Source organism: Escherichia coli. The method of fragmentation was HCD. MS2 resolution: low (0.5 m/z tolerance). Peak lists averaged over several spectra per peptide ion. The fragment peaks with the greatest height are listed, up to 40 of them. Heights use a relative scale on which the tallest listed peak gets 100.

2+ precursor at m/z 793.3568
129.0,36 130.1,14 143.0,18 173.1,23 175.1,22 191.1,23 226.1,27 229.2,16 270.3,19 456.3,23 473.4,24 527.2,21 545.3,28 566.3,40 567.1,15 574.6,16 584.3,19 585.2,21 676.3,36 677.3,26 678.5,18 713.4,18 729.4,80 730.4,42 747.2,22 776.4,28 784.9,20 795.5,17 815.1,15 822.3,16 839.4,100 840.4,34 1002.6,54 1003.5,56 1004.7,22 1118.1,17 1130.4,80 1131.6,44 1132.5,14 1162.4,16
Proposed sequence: Q[-17.0265]TDKQYYMNQQR
Conf.: confident, 99%
Modifications: cyclisation to pyroglutamate on Q1
Bonds covered: 6 of 11
Protein match: Phosphoethanolamine transferase EptC (eptC, P0CB39)
Position in protein: 346-357
Taxon: Escherichia coli
Order taken from the database: Q1-K4, N9-Q11
Peak identities:
175.1	y1
456.3	b4
527.2	y4-H2O
545.3	y4
584.3	b5
676.3	y5
729.4	b6-H2O
730.4	b6-H2O iso1
747.2	b6
822.3	y6-NH3
839.4	y6
840.4	y6 iso1
1002.6	y7
1130.4	y8
1131.6	y8 iso1